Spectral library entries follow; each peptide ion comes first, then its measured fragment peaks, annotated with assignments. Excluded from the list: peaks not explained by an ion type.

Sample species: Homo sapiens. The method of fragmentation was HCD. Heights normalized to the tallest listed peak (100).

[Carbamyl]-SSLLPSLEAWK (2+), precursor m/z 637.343
129.102 27 y1-H2O
147.113 26 y1
200.067 39 b2-H2O
218.077 17 b2
303.166 21 a3
313.151 61 b3-H2O
331.161 40 b3
333.192 19 y2
404.229 16 y3
415.725 13 y7^2
427.217 19 internal PSLE
498.257 28 internal PSLEA
533.272 14 y4
733.387 15 y6
830.441 100 y7
943.529 20 y8
ID confidence: 0.99

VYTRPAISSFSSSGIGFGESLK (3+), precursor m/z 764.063
120.081 85 immonium F
129.102 37 y1-H2O
130.086 18 y1-NH3
136.076 61 immonium Y
147.113 32 y1
173.129 58 internal IS-CO
201.123 34 internal IS
207.114 15 internal SF-CO
235.109 19 internal SF
235.144 25 a2
347.229 28 y3
533.295 33 y5
680.362 27 y6
737.384 100 y7
801.464 26 b7
850.465 28 y8
888.498 18 b8
907.488 48 y9
957.519 26 b9-H2O
975.529 57 b9
994.520 33 y10
1081.552 19 y11
1094.605 18 a10
1122.597 19 b10
1168.583 22 y12
ID confidence: 0.99